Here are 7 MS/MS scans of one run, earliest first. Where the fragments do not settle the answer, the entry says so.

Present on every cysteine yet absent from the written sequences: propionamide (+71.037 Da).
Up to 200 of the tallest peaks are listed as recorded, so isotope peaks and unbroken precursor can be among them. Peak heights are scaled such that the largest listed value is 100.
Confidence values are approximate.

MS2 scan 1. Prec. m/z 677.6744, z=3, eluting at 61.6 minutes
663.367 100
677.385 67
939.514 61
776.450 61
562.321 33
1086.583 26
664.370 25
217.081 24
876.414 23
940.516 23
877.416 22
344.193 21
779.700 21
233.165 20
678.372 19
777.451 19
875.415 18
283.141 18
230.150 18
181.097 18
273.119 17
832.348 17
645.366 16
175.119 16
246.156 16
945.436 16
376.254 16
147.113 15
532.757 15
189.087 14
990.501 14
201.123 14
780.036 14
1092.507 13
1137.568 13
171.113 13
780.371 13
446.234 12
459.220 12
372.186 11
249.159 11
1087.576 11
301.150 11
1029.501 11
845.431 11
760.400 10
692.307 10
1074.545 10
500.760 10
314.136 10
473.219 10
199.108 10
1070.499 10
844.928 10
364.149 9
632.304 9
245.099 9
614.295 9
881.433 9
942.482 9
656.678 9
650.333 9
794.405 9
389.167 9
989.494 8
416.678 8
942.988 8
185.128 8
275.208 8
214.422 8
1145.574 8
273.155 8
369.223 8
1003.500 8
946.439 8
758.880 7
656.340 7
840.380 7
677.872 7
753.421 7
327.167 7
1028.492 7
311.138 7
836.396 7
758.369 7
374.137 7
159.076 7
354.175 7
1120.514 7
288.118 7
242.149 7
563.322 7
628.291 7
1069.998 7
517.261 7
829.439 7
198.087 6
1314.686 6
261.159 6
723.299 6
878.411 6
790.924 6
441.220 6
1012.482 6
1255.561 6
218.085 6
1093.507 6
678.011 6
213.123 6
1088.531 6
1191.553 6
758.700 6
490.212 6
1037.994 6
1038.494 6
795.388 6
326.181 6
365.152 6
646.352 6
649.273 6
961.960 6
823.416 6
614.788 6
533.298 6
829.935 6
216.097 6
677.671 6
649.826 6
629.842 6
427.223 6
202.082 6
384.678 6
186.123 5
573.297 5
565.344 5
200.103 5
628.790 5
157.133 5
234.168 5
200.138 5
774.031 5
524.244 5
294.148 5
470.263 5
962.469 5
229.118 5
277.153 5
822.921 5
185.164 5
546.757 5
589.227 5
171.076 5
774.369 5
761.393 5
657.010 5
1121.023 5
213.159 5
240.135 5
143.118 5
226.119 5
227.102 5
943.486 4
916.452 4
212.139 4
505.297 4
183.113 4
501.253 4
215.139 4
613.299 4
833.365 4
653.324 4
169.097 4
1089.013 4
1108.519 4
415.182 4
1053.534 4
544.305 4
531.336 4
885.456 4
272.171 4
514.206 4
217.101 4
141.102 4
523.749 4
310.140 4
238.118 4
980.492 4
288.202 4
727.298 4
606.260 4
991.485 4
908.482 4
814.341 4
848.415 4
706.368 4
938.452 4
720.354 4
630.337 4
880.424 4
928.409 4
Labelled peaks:
m/z 147.113: y1 +K
m/z 376.254: y3 +SK(me)
m/z 505.297: y4 +E
m/z 562.321: y5 +G
m/z 663.367: y6 +T
m/z 776.450: y7 +I
m/z 939.514: y8 +Y
m/z 470.263: y8(2+)
m/z 1086.583: y9 +F
m/z 1314.686: y11 +DI
m/z 829.439: y14(2+) +SQK
m/z 942.482: y16(2+) +PE
m/z 245.099: b2 +M(ox)P
m/z 374.137: b3 +E
m/z 589.227: b5 +SQ
m/z 832.348: b7 +KD
m/z 416.678: b7(2+)
m/z 945.436: b8 +I
m/z 473.219: b8(2+)
m/z 1092.507: b9 +F
m/z 546.757: b9(2+)
m/z 1255.561: b10 +Y
m/z 628.291: b10(2+)
m/z 544.305: y5-18
m/z 885.456: y15-17(2+)
m/z 181.097: b2-64
m/z 310.140: b3-64
m/z 653.324: b6-64
m/z 814.341: b7-18
m/z 881.433: b8-64
m/z 928.409: b8-17
m/z 656.340: precursor-64(3+)
m/z 677.671: precursor(3+)
m/z 288.118: int(TGE)
m/z 314.136: int(PES)
m/z 326.181: int(SQK-18)
m/z 344.193: int(SQK)
m/z 372.186: int(QKD)
m/z 459.220: int(SQKD)
m/z 563.322: y5 M+1
m/z 628.790: b10(2+) M+1
m/z 656.678: precursor-64(3+) M+1
m/z 657.010: precursor-64(3+) M+2
m/z 664.370: y6 M+1
m/z 678.011: precursor(3+) M+1
m/z 777.451: y7 M+1
m/z 829.935: y14(2+) M+1
m/z 940.516: y8 M+1
m/z 942.988: y16(2+) M+1
m/z 943.486: y16(2+) M+2
m/z 946.439: b8 M+1
m/z 1093.507: b9 M+1
Best match: M(ox)PESQKDIFYITGESK(me)K
P(correct): 50%
Alternatives: M(ox)PESQKDIFYITGE(me)SKK (confidence 25%)
Localization is not certain.

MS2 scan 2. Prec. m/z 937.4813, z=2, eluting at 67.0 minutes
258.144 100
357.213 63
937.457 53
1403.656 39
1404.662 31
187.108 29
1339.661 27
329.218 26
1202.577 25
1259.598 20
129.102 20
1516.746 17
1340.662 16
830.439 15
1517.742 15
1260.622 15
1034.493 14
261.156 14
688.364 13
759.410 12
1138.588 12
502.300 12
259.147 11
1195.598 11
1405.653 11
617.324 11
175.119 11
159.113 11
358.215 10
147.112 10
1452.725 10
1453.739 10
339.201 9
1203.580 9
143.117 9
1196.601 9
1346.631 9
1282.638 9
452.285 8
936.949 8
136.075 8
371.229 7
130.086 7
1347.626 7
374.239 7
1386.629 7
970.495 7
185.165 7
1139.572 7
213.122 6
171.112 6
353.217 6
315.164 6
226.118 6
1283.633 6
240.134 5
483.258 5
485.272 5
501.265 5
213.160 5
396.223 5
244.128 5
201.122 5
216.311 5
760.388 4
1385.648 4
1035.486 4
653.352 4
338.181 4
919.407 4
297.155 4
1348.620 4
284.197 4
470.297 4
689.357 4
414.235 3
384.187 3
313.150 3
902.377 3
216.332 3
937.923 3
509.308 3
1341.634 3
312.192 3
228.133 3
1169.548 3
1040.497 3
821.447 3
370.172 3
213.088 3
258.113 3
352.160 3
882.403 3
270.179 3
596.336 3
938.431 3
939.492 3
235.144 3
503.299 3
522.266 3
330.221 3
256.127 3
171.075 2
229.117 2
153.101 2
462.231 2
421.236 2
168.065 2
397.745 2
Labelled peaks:
m/z 147.112: y1 +K
m/z 261.156: y2 +N
m/z 374.239: y3 +L
m/z 502.300: y4 +Q
m/z 617.324: y5 +D
m/z 688.364: y6 +A
m/z 759.410: y7 +A
m/z 830.439: y8 +A
m/z 1034.493: y10 +GM(ox)
m/z 1202.577: y12 +PA
m/z 1259.598: y13 +G
m/z 1346.631: y14 +S
m/z 1403.656: y15 +G
m/z 1516.746: y16 +I
m/z 187.108: b2 +SV
m/z 258.144: b3 +A
m/z 357.213: b4 +V
m/z 470.297: b5 +I
m/z 129.102: y1-18
m/z 130.086: y1-17
m/z 244.128: y2-17
m/z 485.272: y4-17
m/z 970.495: y10-64
m/z 1138.588: y12-64
m/z 1195.598: y13-64
m/z 1282.638: y14-64
m/z 1339.661: y15-64
m/z 1385.648: y15-18
m/z 1386.629: y15-17
m/z 240.134: b3-18
m/z 339.201: b4-18
m/z 452.285: b5-18
m/z 509.308: b6-18
m/z 596.336: b7-18
m/z 653.352: b8-18
m/z 821.447: b10-18
m/z 159.113: a2
m/z 329.218: a4
m/z 143.117: int(VA-28)
m/z 171.112: int(VA)
m/z 185.165: int(VI-28)
m/z 213.160: int(VI)
m/z 226.118: int(GPA)
m/z 228.133: int(LN)
m/z 270.179: int(VAV)
m/z 284.197: int(AVI)
m/z 313.150: int(SGPA)
m/z 315.164: int(IGSG)
m/z 259.147: b3 M+1
m/z 330.221: a4 M+1
m/z 358.215: b4 M+1
m/z 503.299: y4 M+1
m/z 1196.601: y13-64 M+1
m/z 1203.580: y12 M+1
m/z 1283.633: y14-64 M+1
m/z 1340.662: y15-64 M+1
m/z 1347.626: y14 M+1
m/z 1348.620: y14 M+2
m/z 1404.662: y15 M+1
m/z 1517.742: y16 M+1
Best match: SVAVIGSGPAGM(ox)AAADQLNK picked at isotope +1
P(correct): 99%

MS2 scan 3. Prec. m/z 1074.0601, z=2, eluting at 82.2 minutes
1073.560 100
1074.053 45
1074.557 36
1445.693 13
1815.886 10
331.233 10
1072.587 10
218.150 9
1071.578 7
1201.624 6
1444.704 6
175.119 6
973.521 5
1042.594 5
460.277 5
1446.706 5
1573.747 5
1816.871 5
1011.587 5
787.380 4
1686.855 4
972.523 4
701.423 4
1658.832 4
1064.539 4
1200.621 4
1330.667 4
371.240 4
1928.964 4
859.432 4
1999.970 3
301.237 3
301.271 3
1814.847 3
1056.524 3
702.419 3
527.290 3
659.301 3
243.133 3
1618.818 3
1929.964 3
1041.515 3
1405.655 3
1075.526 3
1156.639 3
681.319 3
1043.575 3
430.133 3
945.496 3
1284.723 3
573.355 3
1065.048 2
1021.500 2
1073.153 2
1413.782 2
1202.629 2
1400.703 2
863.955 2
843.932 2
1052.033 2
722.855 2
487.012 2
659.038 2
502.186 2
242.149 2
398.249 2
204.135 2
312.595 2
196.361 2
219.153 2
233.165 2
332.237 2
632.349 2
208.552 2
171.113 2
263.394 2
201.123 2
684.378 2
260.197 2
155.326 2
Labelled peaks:
m/z 218.150: y2 +AK
m/z 331.233: y3 +L
m/z 460.277: y4 +E
m/z 573.355: y5 +L
m/z 701.423: y6 +Q
m/z 945.496: y8 +ED
m/z 1618.818: y15
m/z 398.249: b4
m/z 527.290: b5 +E
m/z 859.432: b9
m/z 972.523: b10 +L
m/z 1071.578: b11 +V
m/z 1200.621: b12 +E
m/z 1444.704: b14 +ED
m/z 722.855: b14(2+)
m/z 1814.847: b17 +QLE
m/z 201.123: y2-17
m/z 1056.524: y9-18
m/z 1064.539: precursor-17(2+)
m/z 219.153: y2 M+1
m/z 332.237: y3 M+1
m/z 973.521: b10 M+1
m/z 1065.048: precursor-17(2+) M+1
m/z 1072.587: b11 M+1
m/z 1201.624: b12 M+1
m/z 1202.629: b12 M+2
Best match: ARGLETGSSLVEEDQLELAK picked at isotope +2
P(correct): 99%

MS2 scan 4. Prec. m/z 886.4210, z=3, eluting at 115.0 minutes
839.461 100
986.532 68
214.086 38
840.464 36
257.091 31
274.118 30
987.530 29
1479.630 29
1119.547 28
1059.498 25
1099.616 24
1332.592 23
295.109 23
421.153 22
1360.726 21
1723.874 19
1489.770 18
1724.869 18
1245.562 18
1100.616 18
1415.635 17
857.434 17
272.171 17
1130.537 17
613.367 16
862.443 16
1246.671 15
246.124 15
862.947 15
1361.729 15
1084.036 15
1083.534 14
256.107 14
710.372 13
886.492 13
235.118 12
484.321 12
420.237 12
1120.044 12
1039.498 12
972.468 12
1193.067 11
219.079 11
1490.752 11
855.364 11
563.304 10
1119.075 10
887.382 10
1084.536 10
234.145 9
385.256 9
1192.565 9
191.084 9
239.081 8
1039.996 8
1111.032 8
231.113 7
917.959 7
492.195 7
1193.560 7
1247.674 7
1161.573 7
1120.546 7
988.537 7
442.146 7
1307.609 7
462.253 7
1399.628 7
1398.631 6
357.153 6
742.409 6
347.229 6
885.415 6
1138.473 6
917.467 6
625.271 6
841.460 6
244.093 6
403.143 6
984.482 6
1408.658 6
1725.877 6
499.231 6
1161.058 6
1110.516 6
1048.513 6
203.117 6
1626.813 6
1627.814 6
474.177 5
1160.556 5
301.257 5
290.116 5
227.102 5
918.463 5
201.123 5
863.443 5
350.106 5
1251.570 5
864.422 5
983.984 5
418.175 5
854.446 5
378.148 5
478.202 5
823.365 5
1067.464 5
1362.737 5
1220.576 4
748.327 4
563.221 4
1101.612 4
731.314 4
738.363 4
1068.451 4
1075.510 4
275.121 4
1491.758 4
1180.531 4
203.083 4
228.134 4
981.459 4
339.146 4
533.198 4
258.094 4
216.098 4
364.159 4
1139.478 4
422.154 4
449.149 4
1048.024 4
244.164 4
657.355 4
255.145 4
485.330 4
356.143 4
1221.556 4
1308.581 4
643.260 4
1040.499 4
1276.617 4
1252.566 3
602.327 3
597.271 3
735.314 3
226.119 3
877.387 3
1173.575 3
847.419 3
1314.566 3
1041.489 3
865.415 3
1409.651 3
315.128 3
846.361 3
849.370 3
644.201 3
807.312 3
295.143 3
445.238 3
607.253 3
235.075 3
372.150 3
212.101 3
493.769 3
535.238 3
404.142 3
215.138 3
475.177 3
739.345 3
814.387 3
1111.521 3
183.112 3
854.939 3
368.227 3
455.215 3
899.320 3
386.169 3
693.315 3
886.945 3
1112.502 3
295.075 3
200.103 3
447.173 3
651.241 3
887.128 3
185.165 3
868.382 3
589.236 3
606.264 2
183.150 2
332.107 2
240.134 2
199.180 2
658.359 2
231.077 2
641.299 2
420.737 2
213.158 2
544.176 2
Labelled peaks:
m/z 272.171: y2 +PR
m/z 385.256: y3 +L
m/z 484.321: y4 +V
m/z 613.367: y5 +E
m/z 742.409: y6 +E
m/z 839.461: y7 +P
m/z 420.237: y7(2+)
m/z 986.532: y8 +F
m/z 493.769: y8(2+)
m/z 1099.616: y9 +I
m/z 1246.671: y10 +F
m/z 1360.726: y11 +N
m/z 1489.770: y12 +E
m/z 1626.813: y13 +H
m/z 1723.874: y14 +P
m/z 862.443: y14(2+)
m/z 983.984: y16(2+) +DQ
m/z 1048.024: y17(2+) +Q
m/z 1083.534: y18(2+) +A
m/z 1192.565: y20(2+) +M(ox)A
m/z 274.118: b2 +AW(ox)
m/z 421.153: b3 +M(ox)
m/z 492.195: b4 +A
m/z 563.221: b5 +A
m/z 255.145: y2-17
m/z 368.227: y3-17
m/z 917.467: y15-18(2+)
m/z 1039.498: y17-17(2+)
m/z 256.107: b2-18
m/z 357.153: b3-64
m/z 403.143: b3-18
m/z 474.177: b4-18
m/z 499.231: b5-64
m/z 246.124: a2
m/z 185.165: int(VL-28)
m/z 191.084: int(M(ox)A-28)
m/z 200.103: int(AQ)
m/z 213.158: int(VL)
m/z 216.098: int(QD-28)
m/z 219.079: int(M(ox)A)
m/z 226.119: int(QP)
m/z 227.102: int(PE)
m/z 235.118: int(PH)
m/z 244.093: int(QD)
m/z 290.116: int(M(ox)AA)
m/z 315.128: int(AQD)
m/z 356.143: int(PEE)
m/z 364.159: int(PHE)
m/z 372.150: int(QDQ)
m/z 386.169: int(AAQD)
m/z 418.175: int(M(ox)AAQ)
m/z 455.215: int(PEEV)
m/z 478.202: int(DQPH)
m/z 625.271: int(PHENF)
m/z 275.121: b2 M+1
m/z 404.142: b3-18 M+1
m/z 420.737: y7(2+) M+1
m/z 422.154: b3 M+1
m/z 475.177: b4-18 M+1
m/z 840.464: y7 M+1
m/z 841.460: y7 M+2
m/z 862.947: y14(2+) M+1
m/z 863.443: y14(2+) M+2
m/z 984.482: y16(2+) M+1
m/z 987.530: y8 M+1
m/z 988.537: y8 M+2
m/z 1039.996: y17-17(2+) M+1
m/z 1040.499: y17-17(2+) M+2
m/z 1084.036: y18(2+) M+1
m/z 1084.536: y18(2+) M+2
m/z 1100.616: y9 M+1
m/z 1101.612: y9 M+2
m/z 1193.067: y20(2+) M+1
m/z 1193.560: y20(2+) M+2
m/z 1247.674: y10 M+1
m/z 1361.729: y11 M+1
m/z 1362.737: y11 M+2
m/z 1627.814: y13 M+1
m/z 1724.869: y14 M+1
m/z 1725.877: y14 M+2
Best match: AW(ox)M(ox)AAQDQPHENFIFPEEVLPR
P(correct): 75%

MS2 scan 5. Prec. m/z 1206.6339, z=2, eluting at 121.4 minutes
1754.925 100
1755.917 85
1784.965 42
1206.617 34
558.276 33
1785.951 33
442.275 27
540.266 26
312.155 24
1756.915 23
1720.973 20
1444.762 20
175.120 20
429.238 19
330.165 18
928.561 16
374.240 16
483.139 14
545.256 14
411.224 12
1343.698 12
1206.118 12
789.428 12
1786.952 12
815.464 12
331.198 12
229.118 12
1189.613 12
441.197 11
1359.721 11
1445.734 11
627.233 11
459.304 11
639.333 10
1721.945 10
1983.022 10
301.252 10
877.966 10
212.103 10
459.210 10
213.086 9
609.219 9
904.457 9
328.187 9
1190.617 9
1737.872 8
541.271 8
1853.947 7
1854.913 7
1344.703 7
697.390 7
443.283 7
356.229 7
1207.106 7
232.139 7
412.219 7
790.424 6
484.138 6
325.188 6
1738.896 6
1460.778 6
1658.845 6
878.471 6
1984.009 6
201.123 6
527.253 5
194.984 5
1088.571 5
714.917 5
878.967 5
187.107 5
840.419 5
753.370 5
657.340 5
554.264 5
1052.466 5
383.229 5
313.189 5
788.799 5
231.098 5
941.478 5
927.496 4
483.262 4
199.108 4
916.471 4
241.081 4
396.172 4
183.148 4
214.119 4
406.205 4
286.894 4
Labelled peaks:
m/z 175.120: y1 +R
m/z 459.304: y4 +GVK
m/z 815.464: y8
m/z 928.561: y9 +I
m/z 1343.698: y12 +WND
m/z 1444.762: y13 +T
m/z 1754.925: y16 +PNV
m/z 877.966: y16(2+)
m/z 927.496: y17(2+) +V
m/z 1983.022: y18 +E
m/z 231.098: b2 +ET
m/z 330.165: b3 +V
m/z 429.238: b4 +V
m/z 558.276: b5 +E
m/z 657.340: b6 +V
m/z 442.275: y4-17
m/z 1737.872: y16-17
m/z 213.086: b2-18
m/z 312.155: b3-18
m/z 411.224: b4-18
m/z 540.266: b5-18
m/z 639.333: b6-18
m/z 201.123: int(TV)
m/z 212.103: int(PN)
m/z 214.119: int(NV)
m/z 229.118: int(VE)
m/z 328.187: int(VVE)
m/z 412.219: int(PNVT)
m/z 443.283: y4-17 M+1
m/z 541.271: b5-18 M+1
m/z 878.471: y16(2+) M+1
m/z 878.967: y16(2+) M+2
m/z 1344.703: y12 M+1
m/z 1755.917: y16 M+1
m/z 1756.915: y16 M+2
m/z 1984.009: y18 M+1
Best match: ETVVEVPNVTWNDIGGLEGVKR picked at isotope +1
P(correct): 99%

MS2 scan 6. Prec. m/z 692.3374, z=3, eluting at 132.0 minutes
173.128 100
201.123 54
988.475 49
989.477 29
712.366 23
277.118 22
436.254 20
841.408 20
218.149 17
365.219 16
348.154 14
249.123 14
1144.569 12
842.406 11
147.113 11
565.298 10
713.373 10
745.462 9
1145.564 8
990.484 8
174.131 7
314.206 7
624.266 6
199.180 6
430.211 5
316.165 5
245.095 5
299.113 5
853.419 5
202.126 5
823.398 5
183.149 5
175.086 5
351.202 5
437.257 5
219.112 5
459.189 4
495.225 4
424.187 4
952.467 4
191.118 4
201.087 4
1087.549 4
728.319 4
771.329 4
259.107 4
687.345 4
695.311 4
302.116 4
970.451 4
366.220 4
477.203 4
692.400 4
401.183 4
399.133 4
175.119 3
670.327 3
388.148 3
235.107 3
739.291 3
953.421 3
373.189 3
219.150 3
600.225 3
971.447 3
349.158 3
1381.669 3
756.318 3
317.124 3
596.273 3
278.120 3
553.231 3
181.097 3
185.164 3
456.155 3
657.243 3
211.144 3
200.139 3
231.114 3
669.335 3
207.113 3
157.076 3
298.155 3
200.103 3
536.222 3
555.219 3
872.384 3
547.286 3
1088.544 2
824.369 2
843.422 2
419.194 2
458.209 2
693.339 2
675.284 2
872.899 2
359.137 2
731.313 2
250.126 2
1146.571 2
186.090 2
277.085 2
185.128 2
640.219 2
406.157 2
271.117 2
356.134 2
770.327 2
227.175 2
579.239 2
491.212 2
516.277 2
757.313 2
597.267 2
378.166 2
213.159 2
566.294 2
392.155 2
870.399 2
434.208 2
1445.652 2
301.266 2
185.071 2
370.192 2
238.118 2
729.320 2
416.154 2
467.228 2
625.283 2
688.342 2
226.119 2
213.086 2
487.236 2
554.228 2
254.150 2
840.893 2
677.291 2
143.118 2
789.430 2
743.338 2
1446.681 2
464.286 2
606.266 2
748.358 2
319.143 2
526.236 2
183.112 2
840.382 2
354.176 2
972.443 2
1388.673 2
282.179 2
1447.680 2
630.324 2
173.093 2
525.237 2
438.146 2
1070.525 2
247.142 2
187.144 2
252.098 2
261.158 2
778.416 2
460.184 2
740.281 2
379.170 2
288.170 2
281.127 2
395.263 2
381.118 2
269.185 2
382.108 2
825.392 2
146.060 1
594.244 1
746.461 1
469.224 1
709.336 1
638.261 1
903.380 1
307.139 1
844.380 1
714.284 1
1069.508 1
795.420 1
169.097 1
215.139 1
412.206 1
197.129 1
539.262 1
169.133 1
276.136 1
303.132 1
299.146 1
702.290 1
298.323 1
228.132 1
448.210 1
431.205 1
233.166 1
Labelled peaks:
m/z 147.113: y1 +K
m/z 218.149: y2 +A
m/z 365.219: y3 +F
m/z 183.112: y3(2+)
m/z 436.254: y4 +A
m/z 565.298: y5 +E
m/z 712.366: y6 +F
m/z 841.408: y7 +E
m/z 988.475: y8 +F
m/z 1087.549: y9 +V
m/z 1144.569: y10 +G
m/z 201.123: b2 +TV
m/z 314.206: b3 +I
m/z 516.277: b4 +W(ox)
m/z 630.324: b5 +N
m/z 687.345: b6 +G
m/z 200.139: y2-18
m/z 547.286: y5-18
m/z 823.398: y7-18
m/z 412.206: y7-18(2+)
m/z 1070.525: y9-17
m/z 1381.669: y13-64
m/z 669.335: b6-18
m/z 970.451: b9-18
m/z 1069.508: b10-18
m/z 173.128: a2
m/z 173.093: int(EA-28)
m/z 185.164: int(VI-28)
m/z 191.118: int(AF-28)
m/z 201.087: int(EA)
m/z 213.159: int(VI)
m/z 219.112: int(AF)
m/z 219.150: int(VF-28)
m/z 245.095: int(PM(ox))
m/z 247.142: int(VF)
m/z 249.123: int(FE-28)
m/z 259.107: int(FE-18)
m/z 277.118: int(FE)
m/z 288.170: int(IW(ox)-28)
m/z 302.116: int(GPM(ox))
m/z 316.165: int(IW(ox))
m/z 317.124: int(W(ox)N)
m/z 348.154: int(FEA)
m/z 359.137: int(GPM(ox)G)
m/z 388.148: int(EFE-18)
m/z 401.183: int(PM(ox)GV)
m/z 406.157: int(EFE)
m/z 419.194: int(EAFA)
m/z 424.187: int(FEF)
m/z 430.211: int(IW(ox)N)
m/z 495.225: int(FEAF)
m/z 553.231: int(FEFE)
m/z 677.291: int(PM(ox)GVFE)
m/z 174.131: a2 M+1
m/z 202.126: b2 M+1
m/z 250.126: int(FE-28) M+1
m/z 278.120: int(FE) M+1
m/z 349.158: int(FEA) M+1
m/z 366.220: y3 M+1
m/z 437.257: y4 M+1
m/z 688.342: b6 M+1
m/z 713.373: y6 M+1
m/z 842.406: y7 M+1
m/z 971.447: b9-18 M+1
m/z 972.443: b9-18 M+2
m/z 989.477: y8 M+1
m/z 990.484: y8 M+2
m/z 1088.544: y9 M+1
m/z 1145.564: y10 M+1
m/z 1146.571: y10 M+2
Best match: TVIW(ox)NGPM(ox)GVFEFEAFAK
P(correct): 80%
Alternatives: TVIW(ox)NGP(ox)MGVFEFEAFAK (confidence 10%)
Localization is not certain.

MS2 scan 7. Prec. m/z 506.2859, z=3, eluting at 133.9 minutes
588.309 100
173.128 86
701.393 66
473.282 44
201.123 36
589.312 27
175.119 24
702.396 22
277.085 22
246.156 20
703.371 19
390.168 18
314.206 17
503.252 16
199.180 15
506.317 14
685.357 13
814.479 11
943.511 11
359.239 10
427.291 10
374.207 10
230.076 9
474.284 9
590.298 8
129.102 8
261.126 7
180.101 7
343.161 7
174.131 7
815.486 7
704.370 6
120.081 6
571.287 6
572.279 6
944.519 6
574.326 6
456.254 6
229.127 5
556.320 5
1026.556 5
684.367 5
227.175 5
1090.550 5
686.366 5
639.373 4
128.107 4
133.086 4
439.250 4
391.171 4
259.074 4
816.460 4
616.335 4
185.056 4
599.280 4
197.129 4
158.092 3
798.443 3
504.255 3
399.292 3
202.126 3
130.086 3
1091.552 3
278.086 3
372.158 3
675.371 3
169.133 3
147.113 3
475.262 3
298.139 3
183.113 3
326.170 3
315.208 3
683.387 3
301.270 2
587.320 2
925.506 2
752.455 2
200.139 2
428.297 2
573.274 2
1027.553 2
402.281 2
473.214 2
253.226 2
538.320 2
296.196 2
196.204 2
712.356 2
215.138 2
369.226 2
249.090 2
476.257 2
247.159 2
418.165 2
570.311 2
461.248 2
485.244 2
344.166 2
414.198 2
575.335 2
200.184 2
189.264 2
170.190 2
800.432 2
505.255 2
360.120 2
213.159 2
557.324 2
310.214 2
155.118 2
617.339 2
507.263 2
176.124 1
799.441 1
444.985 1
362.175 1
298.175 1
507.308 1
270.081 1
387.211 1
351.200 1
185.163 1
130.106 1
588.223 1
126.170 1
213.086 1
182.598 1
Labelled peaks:
m/z 175.119: y1 +R
m/z 246.156: y2 +A
m/z 359.239: y3 +I
m/z 473.282: y4 +N
m/z 588.309: y5 +N(deam)
m/z 701.393: y6 +I
m/z 351.200: y6(2+)
m/z 814.479: y7 +L
m/z 943.511: y8 +E
m/z 1090.550: y9 +M(ox)
m/z 201.123: b2 +TV
m/z 314.206: b3 +L
m/z 427.291: b4 +I
m/z 574.326: b5 +M(ox)
m/z 703.371: b6 +E
m/z 816.460: b7 +L
m/z 158.092: y1-17
m/z 229.127: y2-17
m/z 456.254: y4-17
m/z 571.287: y5-17
m/z 684.367: y6-17
m/z 925.506: y8-18
m/z 183.113: b2-18
m/z 296.196: b3-18
m/z 556.320: b5-18
m/z 639.373: b6-64
m/z 685.357: b6-18
m/z 752.455: b7-64
m/z 798.443: b7-18
m/z 1026.556: b9-18
m/z 173.128: a2
m/z 675.371: a6
m/z 185.163: int(VL-28)
m/z 199.180: int(LI-28)
m/z 213.159: int(VL)
m/z 227.175: int(LI)
m/z 230.076: int(N(deam)N)
m/z 249.090: int(M(ox)E-28)
m/z 259.074: int(M(ox)E-18)
m/z 261.126: int(IM(ox))
m/z 277.085: int(M(ox)E)
m/z 343.161: int(IN(deam)N)
m/z 372.158: int(IM(ox)E-18)
m/z 374.207: int(LIM(ox))
m/z 390.168: int(IM(ox)E)
m/z 414.198: int(N(deam)NIA)
m/z 503.252: int(LIM(ox)E)
m/z 174.131: a2 M+1
m/z 176.124: y1 M+1
m/z 200.184: int(LI-28) M+1
m/z 202.126: b2 M+1
m/z 247.159: y2 M+1
m/z 278.086: int(M(ox)E) M+1
m/z 315.208: b3 M+1
m/z 344.166: int(IN(deam)N) M+1
m/z 391.171: int(IM(ox)E) M+1
m/z 428.297: b4 M+1
m/z 474.284: y4 M+1
m/z 504.255: int(LIM(ox)E) M+1
m/z 505.255: int(LIM(ox)E) M+2
m/z 557.324: b5-18 M+1
m/z 575.335: b5 M+1
m/z 589.312: y5 M+1
m/z 686.366: b6-18 M+1
m/z 702.396: y6 M+1
m/z 704.370: b6 M+1
m/z 799.441: b7-18 M+1
m/z 815.486: y7 M+1
m/z 944.519: y8 M+1
m/z 1027.553: b9-18 M+1
m/z 1091.552: y9 M+1
Best match: TVLIM(ox)ELIN(deam)NIAR
P(correct): 99%

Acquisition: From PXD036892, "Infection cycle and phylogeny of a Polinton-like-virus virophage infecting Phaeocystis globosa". Experimental condition: method: Q Exactive HF. Proteins were subjected to digestion with trypsin. Spectra were acquired by HCD fragmentation.